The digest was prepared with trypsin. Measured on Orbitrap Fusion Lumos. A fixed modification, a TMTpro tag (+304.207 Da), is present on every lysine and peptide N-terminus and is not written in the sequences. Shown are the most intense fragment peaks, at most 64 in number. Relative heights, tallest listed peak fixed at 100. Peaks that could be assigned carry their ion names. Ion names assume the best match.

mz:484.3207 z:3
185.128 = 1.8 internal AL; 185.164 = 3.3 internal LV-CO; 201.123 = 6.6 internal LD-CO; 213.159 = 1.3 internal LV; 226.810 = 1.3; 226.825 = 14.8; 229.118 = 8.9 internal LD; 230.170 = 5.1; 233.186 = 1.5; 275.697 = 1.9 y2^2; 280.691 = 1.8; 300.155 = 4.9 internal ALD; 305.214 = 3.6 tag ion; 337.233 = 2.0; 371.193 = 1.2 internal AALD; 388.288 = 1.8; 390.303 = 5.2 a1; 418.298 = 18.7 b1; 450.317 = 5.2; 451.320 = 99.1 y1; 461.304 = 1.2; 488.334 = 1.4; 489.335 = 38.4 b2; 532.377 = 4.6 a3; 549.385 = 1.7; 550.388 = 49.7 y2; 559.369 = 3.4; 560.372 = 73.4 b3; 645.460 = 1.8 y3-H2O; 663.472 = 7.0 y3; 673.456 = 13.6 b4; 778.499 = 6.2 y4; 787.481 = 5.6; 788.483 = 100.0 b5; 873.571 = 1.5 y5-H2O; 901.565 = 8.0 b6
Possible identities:
1. LAALDLVK, 0.99
Mods: only the fixed ones
Chemical formula: C55[13C]14H121N11[15N]4O17
Precursor error: -0.9 ppm
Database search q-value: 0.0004